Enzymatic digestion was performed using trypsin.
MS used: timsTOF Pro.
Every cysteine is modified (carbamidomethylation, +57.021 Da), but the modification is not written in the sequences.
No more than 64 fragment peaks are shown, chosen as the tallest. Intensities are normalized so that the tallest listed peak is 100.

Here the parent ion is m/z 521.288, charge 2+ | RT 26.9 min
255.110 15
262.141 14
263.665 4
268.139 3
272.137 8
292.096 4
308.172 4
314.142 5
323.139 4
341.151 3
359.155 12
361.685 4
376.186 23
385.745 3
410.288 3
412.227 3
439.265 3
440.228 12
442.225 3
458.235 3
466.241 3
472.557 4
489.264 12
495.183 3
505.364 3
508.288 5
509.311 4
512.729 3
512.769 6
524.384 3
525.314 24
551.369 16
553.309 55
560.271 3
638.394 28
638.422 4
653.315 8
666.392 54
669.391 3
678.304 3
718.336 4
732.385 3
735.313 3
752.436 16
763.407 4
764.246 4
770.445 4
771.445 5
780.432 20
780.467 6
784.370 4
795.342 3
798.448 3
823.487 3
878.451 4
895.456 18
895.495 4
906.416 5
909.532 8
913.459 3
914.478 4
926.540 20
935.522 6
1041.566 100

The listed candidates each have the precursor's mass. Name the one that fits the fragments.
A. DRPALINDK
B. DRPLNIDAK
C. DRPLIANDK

Choose A, DRPALINDK. b and y ions with a match: 11 for A, 4 for B and 8 for C.

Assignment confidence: 99%
Labelled peaks: {"262.141": "y2+ +DK", "376.186": "y3+ +N", "489.264": "y4+ +I", "770.445": "y7+ +PAL", "926.540": "y8+ +R", "272.137": "b2+ +DR", "440.228": "b4+ +PA", "553.309": "b5+ +L", "666.392": "b6+ +I", "780.432": "b7+ +N", "895.456": "b8+ +D", "359.155": "y3-NH3+", "752.436": "y7-H2O+", "909.532": "y8-NH3+", "255.110": "b2-NH3+", "763.407": "b7-NH3+", "878.451": "b8-NH3+", "525.314": "a5+", "512.769": "parent-NH3++", "1041.566": "parent+", "509.311": "internal PALIN"}